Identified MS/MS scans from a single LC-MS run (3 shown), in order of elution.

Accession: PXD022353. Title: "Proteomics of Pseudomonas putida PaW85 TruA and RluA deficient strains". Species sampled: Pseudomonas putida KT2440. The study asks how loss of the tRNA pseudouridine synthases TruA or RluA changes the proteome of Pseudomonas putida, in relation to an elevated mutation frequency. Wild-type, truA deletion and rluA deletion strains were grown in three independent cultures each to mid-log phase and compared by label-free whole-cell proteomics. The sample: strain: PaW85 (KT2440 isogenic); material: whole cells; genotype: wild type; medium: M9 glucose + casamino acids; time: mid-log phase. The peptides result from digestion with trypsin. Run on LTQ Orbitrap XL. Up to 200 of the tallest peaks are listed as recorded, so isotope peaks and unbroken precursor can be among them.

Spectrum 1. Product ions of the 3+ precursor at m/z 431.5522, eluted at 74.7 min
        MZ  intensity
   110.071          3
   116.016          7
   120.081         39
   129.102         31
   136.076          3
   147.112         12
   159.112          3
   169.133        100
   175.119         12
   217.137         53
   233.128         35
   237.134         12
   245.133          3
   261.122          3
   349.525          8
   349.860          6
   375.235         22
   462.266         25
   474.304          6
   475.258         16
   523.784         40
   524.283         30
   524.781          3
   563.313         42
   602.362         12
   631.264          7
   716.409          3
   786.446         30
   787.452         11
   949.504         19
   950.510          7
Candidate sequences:
1. VHSFC(cam)VTSTVR 0.99
Bond coverage: 6 of 10; Order not shown by the fragments: V1-H2, S3-C5, T9-V10
Interpreted peaks:
y1 175.12
y3 375.24
y4 462.27
y5 563.31
b2 237.13
b5 631.26
Imm-H 110.07
Imm-F 120.08

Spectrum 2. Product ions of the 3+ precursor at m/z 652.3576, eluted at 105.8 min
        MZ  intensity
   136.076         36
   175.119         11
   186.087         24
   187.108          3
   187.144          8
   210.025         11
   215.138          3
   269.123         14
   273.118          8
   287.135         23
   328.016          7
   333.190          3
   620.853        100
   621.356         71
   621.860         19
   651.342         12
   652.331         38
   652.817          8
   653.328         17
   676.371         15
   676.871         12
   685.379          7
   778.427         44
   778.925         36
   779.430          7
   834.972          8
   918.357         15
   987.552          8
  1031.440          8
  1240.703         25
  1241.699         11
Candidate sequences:
1. ANTLSVEPGVADKSQVALR 0.90
Bond coverage: 7 of 18; Order not shown by the fragments: A1-N2, S5-V6, P8-V10, A11-L18
Interpreted peaks:
y1 175.12
y9 987.55
y12 1240.70
y12(2+) 620.85
y13(2+) 685.38
y15(2+) 778.43
y16(2+) 834.97
b2 186.09
b3 287.14
y13-H2O(2+) 676.37
b3-H2O 269.12
int SV 187.11
int TL-CO 187.14
int TL 215.14
y12(2+)+i 621.36
y12(2+)+2i 621.86
y13-H2O(2+)+i 676.87
y15(2+)+i 778.93
y15(2+)+2i 779.43
y12+i 1241.70

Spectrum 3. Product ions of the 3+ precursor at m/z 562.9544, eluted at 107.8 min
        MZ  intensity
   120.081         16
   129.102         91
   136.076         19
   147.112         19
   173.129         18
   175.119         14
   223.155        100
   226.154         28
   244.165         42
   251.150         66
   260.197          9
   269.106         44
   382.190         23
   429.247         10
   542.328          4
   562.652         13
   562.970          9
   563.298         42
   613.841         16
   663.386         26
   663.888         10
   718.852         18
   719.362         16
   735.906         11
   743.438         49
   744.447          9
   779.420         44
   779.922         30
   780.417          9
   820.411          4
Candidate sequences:
1. HIPKEFDDYIANPK 0.90
Bond coverage: 6 of 13; Order not shown by the fragments: H1-I2, P3-D7, D8-Y9, A11-N12
Interpreted peaks:
y1 147.11
y2 244.17
y4 429.25
y5 542.33
y7 820.41
y12(2+) 718.85
b2 251.15
y1-H2O 129.10
y2-H2O 226.15
a2 223.16
Imm-F 120.08
Imm-Y 136.08